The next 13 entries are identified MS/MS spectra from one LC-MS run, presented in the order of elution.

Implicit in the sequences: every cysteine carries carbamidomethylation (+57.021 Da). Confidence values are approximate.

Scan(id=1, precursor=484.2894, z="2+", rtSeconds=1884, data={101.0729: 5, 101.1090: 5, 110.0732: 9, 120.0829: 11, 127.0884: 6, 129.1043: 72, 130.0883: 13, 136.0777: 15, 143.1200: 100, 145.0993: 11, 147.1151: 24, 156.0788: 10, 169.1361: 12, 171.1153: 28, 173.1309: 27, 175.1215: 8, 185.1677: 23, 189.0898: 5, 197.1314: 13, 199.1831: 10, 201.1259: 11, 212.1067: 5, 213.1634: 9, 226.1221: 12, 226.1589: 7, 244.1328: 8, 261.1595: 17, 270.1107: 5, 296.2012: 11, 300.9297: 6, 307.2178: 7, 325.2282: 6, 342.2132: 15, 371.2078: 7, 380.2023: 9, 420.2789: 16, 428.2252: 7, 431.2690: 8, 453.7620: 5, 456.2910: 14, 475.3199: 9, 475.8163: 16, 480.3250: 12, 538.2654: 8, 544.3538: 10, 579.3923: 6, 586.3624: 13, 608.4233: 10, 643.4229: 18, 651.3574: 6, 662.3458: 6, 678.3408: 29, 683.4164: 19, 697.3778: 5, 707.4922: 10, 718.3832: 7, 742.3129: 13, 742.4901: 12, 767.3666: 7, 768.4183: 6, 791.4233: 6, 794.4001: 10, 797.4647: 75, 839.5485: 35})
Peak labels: 101.1090: immonium K | 129.1043: y1-H2O | 130.0883: y1-NH3 | 143.1200: a2 | 147.1151: y1 | 171.1153: b2 | 212.1067: GGP internal | 342.2132: y7²⁺ | 586.3624: y6 | 683.4164: y7 | 797.4647: y9
Putative peptide: AVGGPPASAIK, 0.90
Calculated mass: 966.5498 Da
Explained intensity: 39%
Another precursor seems to contribute: KPVVLAVNK, charge 2, m/z 484.33; its peaks: 226.1589: b2 | 261.1595: y2 | 325.2282: b3 | 431.2690: y4 | 544.3538: y5 | 608.4233: b6 | 643.4229: y6 | 707.4922: b7 | 742.4901: y7 | 839.5485: y8

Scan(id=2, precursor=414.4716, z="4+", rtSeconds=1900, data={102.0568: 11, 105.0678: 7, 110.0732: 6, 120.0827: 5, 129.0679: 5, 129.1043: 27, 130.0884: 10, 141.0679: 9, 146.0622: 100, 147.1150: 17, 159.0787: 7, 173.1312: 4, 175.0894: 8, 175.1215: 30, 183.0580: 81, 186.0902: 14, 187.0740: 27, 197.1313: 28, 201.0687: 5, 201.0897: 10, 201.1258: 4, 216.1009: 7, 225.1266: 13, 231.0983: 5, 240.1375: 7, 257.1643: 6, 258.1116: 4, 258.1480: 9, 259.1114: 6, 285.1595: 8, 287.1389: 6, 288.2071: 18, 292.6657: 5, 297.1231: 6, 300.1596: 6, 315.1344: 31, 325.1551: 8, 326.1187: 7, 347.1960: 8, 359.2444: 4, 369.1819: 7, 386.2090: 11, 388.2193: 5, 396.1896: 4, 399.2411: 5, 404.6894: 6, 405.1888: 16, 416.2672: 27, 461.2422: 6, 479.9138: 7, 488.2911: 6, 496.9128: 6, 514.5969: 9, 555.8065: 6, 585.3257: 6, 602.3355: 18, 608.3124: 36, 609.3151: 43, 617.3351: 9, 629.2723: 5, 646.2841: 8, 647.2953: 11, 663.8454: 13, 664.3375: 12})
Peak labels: 102.0568: immonium E | 110.0732: immonium H | 173.1312: a2 | 175.1215: y1 | 201.1258: b2 | 288.2071: y2 | 359.2444: y3 | 488.2911: y4 | 514.5969: y13³⁺ | 555.8065: y9²⁺ | 617.3351: y5 | 663.8454: y11²⁺
Putative peptide: LSQTDHEKVEEALR, 0.90
Calculated mass: 1653.8322 Da
Explained intensity: 14%

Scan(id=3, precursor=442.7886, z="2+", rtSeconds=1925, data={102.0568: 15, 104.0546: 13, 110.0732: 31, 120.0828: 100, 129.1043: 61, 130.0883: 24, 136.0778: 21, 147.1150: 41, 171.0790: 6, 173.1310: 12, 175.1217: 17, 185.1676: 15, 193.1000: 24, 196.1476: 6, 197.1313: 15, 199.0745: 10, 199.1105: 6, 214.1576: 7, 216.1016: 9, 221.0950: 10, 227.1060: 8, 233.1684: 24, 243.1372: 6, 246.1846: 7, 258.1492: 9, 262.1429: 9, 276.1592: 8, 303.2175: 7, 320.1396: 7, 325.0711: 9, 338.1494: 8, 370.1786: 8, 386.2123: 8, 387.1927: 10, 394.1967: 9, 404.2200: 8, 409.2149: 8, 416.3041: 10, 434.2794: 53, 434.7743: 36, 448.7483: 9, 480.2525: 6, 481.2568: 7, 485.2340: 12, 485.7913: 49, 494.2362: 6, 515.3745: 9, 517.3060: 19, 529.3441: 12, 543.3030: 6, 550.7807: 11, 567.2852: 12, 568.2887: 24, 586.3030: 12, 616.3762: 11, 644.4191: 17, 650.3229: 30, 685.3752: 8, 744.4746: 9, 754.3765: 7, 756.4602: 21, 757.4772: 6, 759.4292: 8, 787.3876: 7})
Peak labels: 130.0883: y1-NH3 | 147.1150: y1 | 246.1846: y2 | 529.3441: y5 | 756.4602: y8
Putative peptide: KGGLPVSVK, 0.90
Calculated mass: 883.5491 Da
Explained intensity: 10%

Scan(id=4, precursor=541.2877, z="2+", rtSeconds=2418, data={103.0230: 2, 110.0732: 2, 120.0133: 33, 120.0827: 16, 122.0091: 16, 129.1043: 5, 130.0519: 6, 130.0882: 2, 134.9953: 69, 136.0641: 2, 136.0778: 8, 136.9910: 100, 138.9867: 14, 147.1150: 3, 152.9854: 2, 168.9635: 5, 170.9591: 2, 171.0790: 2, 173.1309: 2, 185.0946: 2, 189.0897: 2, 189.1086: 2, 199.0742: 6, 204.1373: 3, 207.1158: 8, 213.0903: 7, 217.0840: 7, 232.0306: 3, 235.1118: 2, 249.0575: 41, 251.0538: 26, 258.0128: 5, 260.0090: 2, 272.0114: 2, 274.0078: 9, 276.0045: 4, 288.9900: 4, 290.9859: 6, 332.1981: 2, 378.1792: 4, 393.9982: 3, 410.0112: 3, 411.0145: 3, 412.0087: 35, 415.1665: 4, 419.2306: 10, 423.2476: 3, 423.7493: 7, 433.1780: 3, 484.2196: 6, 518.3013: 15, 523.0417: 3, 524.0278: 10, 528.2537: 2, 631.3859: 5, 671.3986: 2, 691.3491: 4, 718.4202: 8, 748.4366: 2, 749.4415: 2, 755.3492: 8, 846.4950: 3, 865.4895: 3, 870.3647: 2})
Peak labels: 120.0827: immonium F | 129.1043: y1-H2O | 130.0882: y1-NH3 | 147.1150: y1 | 189.0897: a2 | 199.0742: b2-H2O | 204.1373: y2 | 217.0840: b2 | 332.1981: y3 | 419.2306: y4 | 433.1780: b4-H2O | 518.3013: y5 | 631.3859: y6 | 718.4202: y7 | 865.4895: y8
Putative peptide: ESFSIVSQGK, 0.90
Calculated mass: 1080.5451 Da
Explained intensity: 16%

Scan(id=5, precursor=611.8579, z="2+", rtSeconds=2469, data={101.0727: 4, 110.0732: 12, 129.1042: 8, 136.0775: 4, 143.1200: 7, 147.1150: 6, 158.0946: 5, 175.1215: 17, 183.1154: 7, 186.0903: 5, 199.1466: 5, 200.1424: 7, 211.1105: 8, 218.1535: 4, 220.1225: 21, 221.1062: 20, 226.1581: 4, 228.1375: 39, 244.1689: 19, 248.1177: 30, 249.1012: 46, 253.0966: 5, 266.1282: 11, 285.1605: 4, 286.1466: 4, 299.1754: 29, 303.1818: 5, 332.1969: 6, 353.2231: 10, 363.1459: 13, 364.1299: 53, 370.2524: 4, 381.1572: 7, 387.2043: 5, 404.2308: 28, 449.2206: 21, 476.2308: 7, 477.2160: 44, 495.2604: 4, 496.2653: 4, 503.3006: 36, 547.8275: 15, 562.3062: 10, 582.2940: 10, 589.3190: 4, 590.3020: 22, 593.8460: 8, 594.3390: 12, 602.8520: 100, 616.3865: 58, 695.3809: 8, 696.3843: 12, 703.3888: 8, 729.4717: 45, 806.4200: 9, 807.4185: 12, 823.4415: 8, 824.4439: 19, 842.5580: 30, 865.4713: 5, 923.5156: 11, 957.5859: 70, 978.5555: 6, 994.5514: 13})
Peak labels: 101.0727: a1 | 110.0732: immonium H | 158.0946: y1-NH3 | 175.1215: y1 | 248.1177: b2-H2O | 249.1012: b2-NH3 | 253.0966: HD internal | 266.1282: b2 | 303.1818: y2 | 363.1459: b3-H2O | 364.1299: b3-NH3 | 381.1572: b3 | 387.2043: y3-NH3 | 404.2308: y3 | 476.2308: b4-H2O | 477.2160: b4-NH3 | 503.3006: y4 | 547.8275: y9²⁺ | 589.3190: b5-H2O | 590.3020: b5-NH3 | 602.8520: prec-H2O²⁺ | 616.3865: y5 | 703.3888: b6-NH3 | 729.4717: y6 | 842.5580: y7 | 957.5859: y8
Putative peptide: QHDLLLVTQR, 0.99
Calculated mass: 1221.6830 Da
Explained intensity: 63%
Another precursor seems to contribute: LNAVQLSYNAK, charge 2, m/z 610.84; its peaks: 147.1150: y1 | 218.1535: y2 | 228.1375: b2 | 299.1754: b3 | 332.1969: y3 | 495.2604: y4 | 582.2940: y5 | 695.3809: y6 | 823.4415: y7

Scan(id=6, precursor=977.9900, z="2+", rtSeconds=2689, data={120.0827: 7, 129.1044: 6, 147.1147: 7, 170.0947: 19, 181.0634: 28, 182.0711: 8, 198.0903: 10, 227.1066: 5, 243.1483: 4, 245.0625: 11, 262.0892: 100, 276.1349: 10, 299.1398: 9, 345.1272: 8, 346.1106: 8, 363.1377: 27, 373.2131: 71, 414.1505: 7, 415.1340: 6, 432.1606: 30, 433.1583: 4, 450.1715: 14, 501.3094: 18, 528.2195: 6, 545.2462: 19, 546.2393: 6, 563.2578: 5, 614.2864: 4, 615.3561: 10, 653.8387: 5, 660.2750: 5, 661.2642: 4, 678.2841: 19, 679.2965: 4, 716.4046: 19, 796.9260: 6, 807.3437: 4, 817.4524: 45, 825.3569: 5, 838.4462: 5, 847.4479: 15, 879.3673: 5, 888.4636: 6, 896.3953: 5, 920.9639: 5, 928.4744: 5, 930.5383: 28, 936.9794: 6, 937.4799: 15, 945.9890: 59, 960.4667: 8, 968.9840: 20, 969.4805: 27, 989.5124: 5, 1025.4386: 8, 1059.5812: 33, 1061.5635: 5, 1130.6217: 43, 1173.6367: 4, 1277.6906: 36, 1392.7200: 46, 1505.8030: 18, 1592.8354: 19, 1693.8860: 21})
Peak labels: 120.0827: immonium F | 129.1044: y1-H2O | 147.1147: y1 | 198.0903: b2-CH4SO | 227.1066: PE internal | 243.1483: NK internal | 245.0625: b2-NH3 | 262.0892: b2 | 299.1398: b3-CH4SO | 345.1272: b3-H2O | 346.1106: b3-NH3 | 363.1377: b3 | 373.2131: y3 | 432.1606: b4-H2O | 450.1715: b4 | 501.3094: y4 | 545.2462: b5-H2O | 563.2578: b5 | 614.2864: b6-CH4SO | 615.3561: y5 | 660.2750: b6-H2O | 661.2642: b6-NH3 | 678.2841: b6 | 716.4046: y6 | 796.9260: y14²⁺ | 807.3437: b7-H2O | 817.4524: y7 | 825.3569: b7 | 838.4462: y15-H2O²⁺ | 847.4479: y15²⁺ | 879.3673: b8-NH3 | 896.3953: b8 | 920.9639: y16²⁺ | 930.5383: y8 | 945.9890: prec-CH4SO²⁺ | 968.9840: prec-H2O²⁺ | 969.4805: prec-NH3²⁺ | 1025.4386: b9 | 1059.5812: y9 | 1130.6217: y10 | 1277.6906: y11 | 1392.7200: y12 | 1505.8030: y13 | 1592.8354: y14 | 1693.8860: y15
Putative peptide: NM[Oxidation]TSLDFAEITTNKPEK, 0.99
Calculated mass: 1953.9354 Da
Explained intensity: 85%

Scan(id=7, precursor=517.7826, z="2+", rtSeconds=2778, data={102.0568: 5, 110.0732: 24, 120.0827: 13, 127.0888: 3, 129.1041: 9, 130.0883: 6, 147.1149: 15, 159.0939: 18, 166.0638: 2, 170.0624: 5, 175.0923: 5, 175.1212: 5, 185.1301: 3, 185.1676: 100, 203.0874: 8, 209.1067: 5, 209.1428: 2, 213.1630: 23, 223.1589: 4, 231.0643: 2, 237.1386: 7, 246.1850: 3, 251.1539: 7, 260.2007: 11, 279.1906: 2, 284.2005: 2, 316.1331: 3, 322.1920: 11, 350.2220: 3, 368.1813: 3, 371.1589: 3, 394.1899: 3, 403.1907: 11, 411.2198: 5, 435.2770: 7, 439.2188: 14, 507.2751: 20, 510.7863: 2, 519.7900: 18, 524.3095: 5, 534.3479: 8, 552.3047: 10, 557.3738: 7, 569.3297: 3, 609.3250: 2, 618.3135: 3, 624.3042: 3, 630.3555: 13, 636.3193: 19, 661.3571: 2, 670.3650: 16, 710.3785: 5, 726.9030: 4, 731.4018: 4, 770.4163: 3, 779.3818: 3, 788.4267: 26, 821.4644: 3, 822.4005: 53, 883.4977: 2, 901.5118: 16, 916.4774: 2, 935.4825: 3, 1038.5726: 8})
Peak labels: 102.0568: immonium E | 120.0827: immonium F | 159.0939: immonium W | 175.1212: y1 | 185.1676: a2 | 213.1630: b2 | 316.1331: WE internal | 322.1920: y2 | 403.1907: y6-NH3²⁺ | 507.2751: y4 | 618.3135: y5-H2O | 636.3193: y5 | 822.4005: y6 | 935.4825: y7
Putative peptide: VIWEGQFR, 0.99
Calculated mass: 1033.5345 Da
Explained intensity: 46%
Another precursor seems to contribute: AHILVVDDEPTIVK, charge 3, m/z 516.97; its peaks: 147.1149: y1 | 209.1067: b2 | 246.1850: y2 | 435.2770: b4 | 534.3479: b5 | 557.3738: y5 | 916.4774: y8

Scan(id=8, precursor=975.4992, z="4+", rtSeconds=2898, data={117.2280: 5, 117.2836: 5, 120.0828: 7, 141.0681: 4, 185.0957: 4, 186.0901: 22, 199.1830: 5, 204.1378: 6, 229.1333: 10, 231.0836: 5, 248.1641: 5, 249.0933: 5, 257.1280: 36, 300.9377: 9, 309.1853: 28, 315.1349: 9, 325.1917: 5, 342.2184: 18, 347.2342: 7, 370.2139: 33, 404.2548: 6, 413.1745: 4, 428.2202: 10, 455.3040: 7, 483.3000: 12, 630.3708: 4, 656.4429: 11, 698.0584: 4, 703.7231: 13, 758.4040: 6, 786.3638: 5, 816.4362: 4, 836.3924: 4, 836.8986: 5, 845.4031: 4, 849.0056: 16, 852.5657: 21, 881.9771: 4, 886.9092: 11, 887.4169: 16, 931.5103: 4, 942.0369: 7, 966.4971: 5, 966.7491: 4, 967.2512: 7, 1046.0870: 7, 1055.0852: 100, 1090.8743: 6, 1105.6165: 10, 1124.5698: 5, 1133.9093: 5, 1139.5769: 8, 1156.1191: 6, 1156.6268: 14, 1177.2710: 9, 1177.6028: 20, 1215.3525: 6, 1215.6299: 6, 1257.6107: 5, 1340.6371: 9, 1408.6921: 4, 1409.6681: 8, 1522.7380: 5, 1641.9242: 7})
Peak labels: 120.0828: immonium F | 186.0901: b3 | 229.1333: a4 | 231.0836: TM[Oxidation]-H2O internal | 248.1641: y2 | 249.0933: TM[Oxidation] internal | 257.1280: b4 | 342.2184: a5 | 347.2342: y3 | 370.2139: b5 | 413.1745: PEGE internal | 455.3040: a6 | 483.3000: b6 | 630.3708: b7 | 656.4429: y6 | 703.7231: y20³⁺ | 816.4362: b9 | 836.3924: b17-H2O²⁺ | 836.8986: b17-H2O²⁺ iso1 | 849.0056: y16²⁺ | 852.5657: y8 | 886.9092: b18-H2O²⁺ | 887.4169: b18-H2O²⁺ iso1 | 942.0369: y18²⁺ | 1046.0870: y20-H2O²⁺ | 1055.0852: y20²⁺ | 1105.6165: y21²⁺ | 1124.5698: b12 | 1139.5769: y32³⁺ | 1177.2710: y33³⁺ | 1177.6028: y33³⁺ iso1 | 1340.6371: b14
Putative peptide: GGAAIIFADHGNSETM[Oxidation]TTPEGEPHTAHTTVPVPVIVTK, 0.90
Calculated mass: 3897.9207 Da
Explained intensity: 68%

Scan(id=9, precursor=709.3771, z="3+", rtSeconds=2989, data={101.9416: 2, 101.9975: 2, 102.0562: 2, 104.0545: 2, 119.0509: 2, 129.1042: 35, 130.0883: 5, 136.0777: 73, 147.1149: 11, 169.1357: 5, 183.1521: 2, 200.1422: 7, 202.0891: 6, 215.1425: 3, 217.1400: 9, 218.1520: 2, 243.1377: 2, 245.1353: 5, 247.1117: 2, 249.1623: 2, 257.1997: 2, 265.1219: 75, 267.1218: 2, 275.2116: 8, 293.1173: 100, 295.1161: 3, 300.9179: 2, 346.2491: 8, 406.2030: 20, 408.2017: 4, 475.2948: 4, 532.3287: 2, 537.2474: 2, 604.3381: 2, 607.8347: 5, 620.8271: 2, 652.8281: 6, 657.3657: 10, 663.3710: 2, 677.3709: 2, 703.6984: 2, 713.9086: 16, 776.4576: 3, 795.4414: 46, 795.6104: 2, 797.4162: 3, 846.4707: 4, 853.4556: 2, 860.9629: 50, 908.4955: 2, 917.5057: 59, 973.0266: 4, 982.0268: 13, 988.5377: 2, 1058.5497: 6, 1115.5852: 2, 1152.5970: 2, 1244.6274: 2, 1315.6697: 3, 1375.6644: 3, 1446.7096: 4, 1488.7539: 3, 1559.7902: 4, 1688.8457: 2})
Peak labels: 102.0562: immonium E | 104.0545: immonium M | 129.1042: y1-H2O | 130.0883: y1-NH3 | 136.0777: immonium Y | 147.1149: y1 | 200.1422: AK internal | 215.1425: EI-CO internal | 217.1400: IM-CO internal | 243.1377: EI internal | 245.1353: IM internal | 257.1997: y2-H2O | 265.1219: a2 | 267.1218: MY-CO internal | 275.2116: y2 | 293.1173: b2 | 295.1161: MY internal | 346.2491: y3 | 406.2030: b3 | 408.2017: IMY internal | 475.2948: y4 | 532.3287: YIVR internal | 537.2474: b4 | 604.3381: y5 | 607.8347: y10²⁺ | 657.3657: y11²⁺ | 703.6984: prec-NH3³⁺ | 713.9086: y12²⁺ | 795.4414: y13²⁺ | 846.4707: y7 | 860.9629: y14²⁺ | 908.4955: y15-H2O²⁺ | 917.5057: y15²⁺ | 973.0266: y16-H2O²⁺ | 982.0268: y16²⁺ | 1058.5497: y9
Putative peptide: YEIMYIVRPDIEEEAKK, 0.99
Calculated mass: 2125.0765 Da
Explained intensity: 89%

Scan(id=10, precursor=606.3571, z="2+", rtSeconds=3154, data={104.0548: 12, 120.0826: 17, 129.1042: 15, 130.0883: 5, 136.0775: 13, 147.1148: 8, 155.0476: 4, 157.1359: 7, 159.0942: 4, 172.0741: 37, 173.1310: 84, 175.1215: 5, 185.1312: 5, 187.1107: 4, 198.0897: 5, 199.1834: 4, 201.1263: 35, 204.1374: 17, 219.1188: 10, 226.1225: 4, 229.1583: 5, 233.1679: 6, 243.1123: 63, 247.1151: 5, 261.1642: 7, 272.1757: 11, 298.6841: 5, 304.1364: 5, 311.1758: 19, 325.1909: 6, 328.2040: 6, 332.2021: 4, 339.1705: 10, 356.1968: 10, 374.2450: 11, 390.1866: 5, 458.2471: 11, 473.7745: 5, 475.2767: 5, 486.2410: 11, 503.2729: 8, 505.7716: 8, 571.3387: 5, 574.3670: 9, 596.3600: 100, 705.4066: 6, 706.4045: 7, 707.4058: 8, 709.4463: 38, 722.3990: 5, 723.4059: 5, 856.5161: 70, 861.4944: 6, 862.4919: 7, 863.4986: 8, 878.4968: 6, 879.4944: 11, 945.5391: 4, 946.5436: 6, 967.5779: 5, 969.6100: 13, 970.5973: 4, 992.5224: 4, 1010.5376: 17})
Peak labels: 120.0826: immonium F | 155.0476: b2-NH3 | 157.1359: AL-CO internal | 172.0741: b2 | 175.1215: y1 | 185.1312: AL internal | 226.1225: PQ internal | 233.1679: LF-CO internal | 243.1123: b3 | 261.1642: LF internal | 272.1757: y2 | 298.6841: y5²⁺ | 325.1909: PQV internal | 328.2040: a4 | 332.2021: ALF internal | 339.1705: b4-NH3 | 356.1968: b4 | 475.2767: a5 | 486.2410: b5-NH3 | 503.2729: b5 | 596.3600: y5 | 709.4463: y6 | 856.5161: y7 | 969.6100: y8
Putative peptide: GNALFIPQVPR, 0.99
Calculated mass: 1210.6822 Da
Explained intensity: 52%
Another precursor seems to contribute: SIM[Oxidation]GVMSLGIGK, charge 2, m/z 604.83; its peaks: 147.1148: y1 | 201.1263: b2 | 204.1374: y2 | 374.2450: y4 | 574.3670: y6 | 705.4066: y7 | 861.4944: y9

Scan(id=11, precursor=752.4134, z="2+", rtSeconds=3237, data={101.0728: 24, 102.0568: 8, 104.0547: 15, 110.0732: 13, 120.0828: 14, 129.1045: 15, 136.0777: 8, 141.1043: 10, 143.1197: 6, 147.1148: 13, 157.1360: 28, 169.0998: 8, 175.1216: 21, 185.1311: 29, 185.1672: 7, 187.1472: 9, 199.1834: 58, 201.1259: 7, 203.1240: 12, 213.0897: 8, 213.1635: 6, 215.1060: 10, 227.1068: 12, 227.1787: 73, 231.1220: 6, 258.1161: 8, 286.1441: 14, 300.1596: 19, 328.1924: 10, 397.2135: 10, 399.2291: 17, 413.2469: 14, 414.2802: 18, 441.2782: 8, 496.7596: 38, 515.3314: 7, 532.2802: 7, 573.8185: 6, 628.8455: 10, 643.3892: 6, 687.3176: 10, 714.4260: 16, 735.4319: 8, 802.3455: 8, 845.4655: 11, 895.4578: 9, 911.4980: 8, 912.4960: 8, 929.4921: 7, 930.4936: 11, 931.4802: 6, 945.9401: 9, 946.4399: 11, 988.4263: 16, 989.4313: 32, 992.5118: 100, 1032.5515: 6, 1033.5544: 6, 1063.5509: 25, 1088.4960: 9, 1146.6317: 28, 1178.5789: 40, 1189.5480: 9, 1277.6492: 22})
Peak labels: 120.0828: immonium F | 141.1043: AP-CO internal | 169.0998: AP internal | 175.1216: y1 | 185.1672: LV-CO internal | 199.1834: a2 | 213.1635: LV internal | 215.1060: VD internal | 227.1787: b2 | 286.1441: VDA internal | 328.1924: LVD internal | 399.2291: LVDA internal | 441.2782: b4 | 496.7596: y9²⁺ | 532.2802: y10²⁺ | 735.4319: y7 | 895.4578: y8 | 992.5118: y9 | 1063.5509: y10 | 1178.5789: y11 | 1277.6492: y12
Putative peptide: ILVDAPCSGFGVIR, 0.90
Calculated mass: 1502.7915 Da
Explained intensity: 49%

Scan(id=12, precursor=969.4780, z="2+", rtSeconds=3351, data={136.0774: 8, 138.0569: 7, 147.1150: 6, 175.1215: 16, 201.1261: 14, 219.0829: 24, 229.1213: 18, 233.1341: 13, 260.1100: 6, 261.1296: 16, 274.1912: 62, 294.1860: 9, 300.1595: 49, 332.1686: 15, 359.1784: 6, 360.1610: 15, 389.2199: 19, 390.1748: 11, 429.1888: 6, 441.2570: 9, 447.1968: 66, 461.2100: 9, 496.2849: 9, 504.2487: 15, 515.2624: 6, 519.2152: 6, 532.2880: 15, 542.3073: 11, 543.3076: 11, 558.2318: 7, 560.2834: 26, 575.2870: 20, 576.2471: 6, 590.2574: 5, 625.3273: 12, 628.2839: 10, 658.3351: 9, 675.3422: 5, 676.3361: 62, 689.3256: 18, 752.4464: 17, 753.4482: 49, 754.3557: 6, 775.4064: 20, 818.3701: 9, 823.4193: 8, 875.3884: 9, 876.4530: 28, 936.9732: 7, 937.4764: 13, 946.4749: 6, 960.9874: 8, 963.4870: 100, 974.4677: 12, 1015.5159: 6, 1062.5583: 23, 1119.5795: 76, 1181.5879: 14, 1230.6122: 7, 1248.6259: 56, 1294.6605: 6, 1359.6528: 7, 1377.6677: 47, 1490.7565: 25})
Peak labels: 175.1215: y1 | 201.1261: a2 | 219.0829: AM[Oxidation] internal | 229.1213: b2 | 233.1341: M[Oxidation]L-CO internal | 261.1296: M[Oxidation]L internal | 274.1912: y2 | 300.1595: b3 | 332.1686: LAM[Oxidation] internal | 389.2199: y3 | 390.1748: M[Oxidation]LE internal | 429.1888: b4-H2O | 447.1968: b4 | 461.2100: AM[Oxidation]LE internal | 496.2849: b5-CH4SO | 504.2487: y4 | 519.2152: M[Oxidation]LEE internal | 532.2880: a5 | 560.2834: b5 | 575.2870: y5 | 625.3273: b6-CH4SO | 676.3361: y6 | 689.3256: b6 | 775.4064: y7 | 818.3701: b7 | 875.3884: b8 | 876.4530: y8 | 936.9732: prec-CH4SO²⁺ | 937.4764: prec-CH4SO²⁺ iso1 | 946.4749: a9 | 963.4870: y9 | 974.4677: b9 | 1062.5583: y10 | 1119.5795: y11 | 1230.6122: y12-H2O | 1248.6259: y12 | 1359.6528: y13-H2O | 1377.6677: y13 | 1490.7565: y14
Putative peptide: DLAM[Oxidation]LEEGVSTVTADDVR picked at isotope +1, 0.90
Calculated mass: 1935.9095 Da
Explained intensity: 79%

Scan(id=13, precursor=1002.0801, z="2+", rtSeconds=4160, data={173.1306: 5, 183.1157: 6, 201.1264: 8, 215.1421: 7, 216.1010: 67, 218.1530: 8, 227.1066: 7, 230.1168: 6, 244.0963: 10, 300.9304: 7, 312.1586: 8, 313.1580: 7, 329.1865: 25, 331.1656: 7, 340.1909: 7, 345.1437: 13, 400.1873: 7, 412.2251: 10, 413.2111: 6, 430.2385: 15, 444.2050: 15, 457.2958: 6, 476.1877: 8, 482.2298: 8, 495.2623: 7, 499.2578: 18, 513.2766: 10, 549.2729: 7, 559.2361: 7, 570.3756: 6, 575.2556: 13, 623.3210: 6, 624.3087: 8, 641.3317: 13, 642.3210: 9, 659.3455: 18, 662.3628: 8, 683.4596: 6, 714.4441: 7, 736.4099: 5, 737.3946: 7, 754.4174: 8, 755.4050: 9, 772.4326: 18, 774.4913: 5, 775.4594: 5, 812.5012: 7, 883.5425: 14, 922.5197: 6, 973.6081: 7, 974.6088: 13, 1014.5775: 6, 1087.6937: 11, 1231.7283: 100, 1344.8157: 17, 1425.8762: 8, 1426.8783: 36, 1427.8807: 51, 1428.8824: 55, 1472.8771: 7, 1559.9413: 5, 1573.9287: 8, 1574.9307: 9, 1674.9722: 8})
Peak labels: 201.1264: y2-NH3 | 215.1421: IT internal | 216.1010: b2 | 218.1530: y2 | 230.1168: TQ internal | 312.1586: b3-NH3 | 329.1865: b3 | 331.1656: TTQ internal | 412.2251: b4-H2O | 413.2111: b4-NH3 | 430.2385: b4 | 513.2766: b5-H2O | 549.2729: y5 | 570.3756: PVLFI internal | 641.3317: b6-H2O | 642.3210: b6-NH3 | 659.3455: b6 | 662.3628: y6 | 683.4596: PVLFIL internal | 754.4174: b7-H2O | 755.4050: b7-NH3 | 772.4326: b7 | 922.5197: y8 | 1231.7283: y11 | 1344.8157: y12 | 1472.8771: y13 | 1573.9287: y14 | 1574.9307: y14 iso1 | 1674.9722: y15
Putative peptide: TNITTQIPVLFILEAMAK, 0.99
Calculated mass: 2002.1173 Da
Explained intensity: 52%

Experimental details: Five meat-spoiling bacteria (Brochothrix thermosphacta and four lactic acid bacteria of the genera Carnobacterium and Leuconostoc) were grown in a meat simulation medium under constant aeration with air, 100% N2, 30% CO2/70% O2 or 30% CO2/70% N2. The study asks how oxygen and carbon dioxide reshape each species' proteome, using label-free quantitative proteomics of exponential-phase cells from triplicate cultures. Experimental condition: material: bacterial cells; medium: meat simulation medium; time: exponential growth phase. Proteins were subjected to digestion with trypsin. The spectra come from Q Exactive HF-X, and fragmentation was by HCD.